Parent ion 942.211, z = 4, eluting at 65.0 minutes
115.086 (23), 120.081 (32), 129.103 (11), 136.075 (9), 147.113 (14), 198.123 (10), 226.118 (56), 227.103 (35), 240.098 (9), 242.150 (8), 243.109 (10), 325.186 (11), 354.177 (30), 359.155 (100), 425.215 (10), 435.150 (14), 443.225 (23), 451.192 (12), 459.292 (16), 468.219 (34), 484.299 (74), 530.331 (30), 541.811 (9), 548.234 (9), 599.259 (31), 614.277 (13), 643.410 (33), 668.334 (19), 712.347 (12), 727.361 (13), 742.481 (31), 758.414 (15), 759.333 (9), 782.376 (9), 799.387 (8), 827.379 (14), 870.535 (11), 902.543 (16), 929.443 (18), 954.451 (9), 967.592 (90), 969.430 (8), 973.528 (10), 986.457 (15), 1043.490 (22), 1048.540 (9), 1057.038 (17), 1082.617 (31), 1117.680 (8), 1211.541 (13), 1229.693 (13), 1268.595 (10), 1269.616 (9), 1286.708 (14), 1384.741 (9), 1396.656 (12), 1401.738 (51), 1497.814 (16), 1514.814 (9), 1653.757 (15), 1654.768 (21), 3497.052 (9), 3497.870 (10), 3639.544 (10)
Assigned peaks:
y1 +K 147.113
y4 +QAL 459.292
y5 +A 530.331
y6 +L 643.410
y7 +V 742.481
y8 +Q 870.535
y9 +P 967.592
y9²⁺ 484.299
y10 +D 1082.617
y10²⁺ 541.811
y11 +F 1229.693
y12 +G 1286.708
y13 +N[+0.9840] 1401.738
y14 +L 1514.814
y19²⁺ 1057.038
b3 +LAG 242.150
b5 +SN 443.225
b7 +PQ 668.334
b9 +GG 782.376
b10 +F 929.443
b11 +G 986.457
b12 +G 1043.490
b14 +PQ 1268.595
b15 +Q 1396.656
b17 +QQ[+0.9840] 1653.757
y1-H2O 129.103
y19-NH3²⁺ 1048.540
b5-H2O 425.215
b11-NH3 969.430
int PQ-CO 198.123
int PQ 226.118
int Q[+0.9840]P 227.103
int QN 243.109
int PQV 325.186
int PQQ 354.177
int N[+0.9840]GFD 435.150
int PQQN 468.219
int PQQNM 599.259
int PQQNML 712.347
Imm-F 120.081
b17 iso1 1654.768
Possible identities:
1. LAGSNPQGGFGGPQQQQ[+0.9840]PQQNMLN[+0.9840]GFDPQVLAQALK | 0.55
2. LAGSNPQGGFGGPQQQ[+0.9840]QPQQNMLN[+0.9840]GFDPQVLAQALK | 0.35

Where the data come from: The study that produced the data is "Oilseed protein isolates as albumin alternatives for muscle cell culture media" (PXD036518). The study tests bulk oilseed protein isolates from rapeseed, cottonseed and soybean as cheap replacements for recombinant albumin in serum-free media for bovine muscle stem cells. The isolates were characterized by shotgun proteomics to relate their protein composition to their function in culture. The sample: organism: Brassica napus; material: rapeseed protein isolate; extract: alkaline extraction, acid precipitation, soluble at pH 7.2, ultrafiltration 3 kDa. The protease here was trypsin. Precursors were fragmented using HCD; instrument: Orbitrap Exploris 480.